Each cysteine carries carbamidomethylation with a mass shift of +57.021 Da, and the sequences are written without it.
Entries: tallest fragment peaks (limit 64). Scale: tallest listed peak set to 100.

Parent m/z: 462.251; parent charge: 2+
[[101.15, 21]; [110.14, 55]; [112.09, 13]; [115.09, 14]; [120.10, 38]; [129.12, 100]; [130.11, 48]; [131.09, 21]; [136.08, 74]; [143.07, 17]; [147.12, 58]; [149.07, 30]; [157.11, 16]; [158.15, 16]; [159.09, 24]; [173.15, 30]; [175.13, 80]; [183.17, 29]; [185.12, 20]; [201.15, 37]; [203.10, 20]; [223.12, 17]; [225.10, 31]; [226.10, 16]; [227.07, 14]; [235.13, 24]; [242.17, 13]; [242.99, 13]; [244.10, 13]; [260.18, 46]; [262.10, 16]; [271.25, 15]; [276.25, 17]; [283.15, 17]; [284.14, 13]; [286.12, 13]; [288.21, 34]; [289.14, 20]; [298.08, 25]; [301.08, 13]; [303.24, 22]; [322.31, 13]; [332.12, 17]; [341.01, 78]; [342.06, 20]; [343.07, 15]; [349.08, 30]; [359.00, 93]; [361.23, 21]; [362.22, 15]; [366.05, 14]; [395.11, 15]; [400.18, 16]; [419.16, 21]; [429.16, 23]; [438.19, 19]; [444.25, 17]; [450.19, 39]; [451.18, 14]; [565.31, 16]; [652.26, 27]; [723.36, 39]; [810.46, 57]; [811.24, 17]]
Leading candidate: ISASDFKR
ID confidence: confident
Not ruled out: -
Modified residues: none
Explained intensity: 32%
Protein match: Phosphonates-binding periplasmic protein (phnD, P16682)
Protein positions: 170-177
Observed mass: 922.487 Da
Cleavage: one end was not made by the enzyme
Order not shown by the fragments: none
Annotated peaks: immonium F (120.10) | y(1)-H2O (157.11) | a(2) (173.15) | y(1) (175.13) | b(2)-H2O (183.17) | b(2) (201.15) | a(3) (244.10) | y(4)++ (283.15) | y(2) (303.24) | b(4) (359.00) | y(3) (450.19) | y(3) isotope (451.18) | y(4) (565.31) | y(5) (652.26) | y(6) (723.36) | y(7) (810.46)

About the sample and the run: Source species: Escherichia coli. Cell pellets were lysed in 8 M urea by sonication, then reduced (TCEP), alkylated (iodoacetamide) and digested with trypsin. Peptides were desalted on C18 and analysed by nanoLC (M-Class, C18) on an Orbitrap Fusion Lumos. The sample: material: cells. The enzyme used for digestion was trypsin. Acquired on Orbitrap Fusion Lumos. Fragment tolerance: 0.5 m/z.